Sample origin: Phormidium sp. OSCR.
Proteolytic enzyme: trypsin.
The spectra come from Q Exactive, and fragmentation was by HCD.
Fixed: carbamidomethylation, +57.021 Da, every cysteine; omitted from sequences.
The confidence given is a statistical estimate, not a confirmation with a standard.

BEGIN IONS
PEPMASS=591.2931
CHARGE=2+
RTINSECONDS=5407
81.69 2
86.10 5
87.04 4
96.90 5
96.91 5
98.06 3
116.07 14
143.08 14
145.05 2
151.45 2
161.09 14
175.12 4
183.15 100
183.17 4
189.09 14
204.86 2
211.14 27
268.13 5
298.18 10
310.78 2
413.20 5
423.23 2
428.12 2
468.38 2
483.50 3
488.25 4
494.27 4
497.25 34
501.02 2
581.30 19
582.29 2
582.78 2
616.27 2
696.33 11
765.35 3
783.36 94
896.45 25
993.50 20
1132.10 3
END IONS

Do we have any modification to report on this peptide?
None to report.

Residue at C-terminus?
Arginine, written R.

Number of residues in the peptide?
11 residues.

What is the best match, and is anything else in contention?
STPISDSAFTR, probability 99%

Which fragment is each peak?
86.10: imm(L/I), 161.09: a(2), 175.12: y(1), 183.15: int(PI-CO), 189.09: b(2), 211.14: int(PI), 268.13: b(3)-H2O, 298.18: int(PIS), 413.20: int(PISD), 423.23: y(3), 488.25: y(9)-H2O^2+, 494.27: y(4), 497.25: y(9)^2+, 581.30: y(5), 582.78: precursor-NH3^2+, 696.33: y(6), 765.35: y(7)-H2O, 783.36: y(7), 896.45: y(8), 993.50: y(9)

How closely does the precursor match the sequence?
The deviation from the calculated m/z of 591.2935 is -0.7 ppm.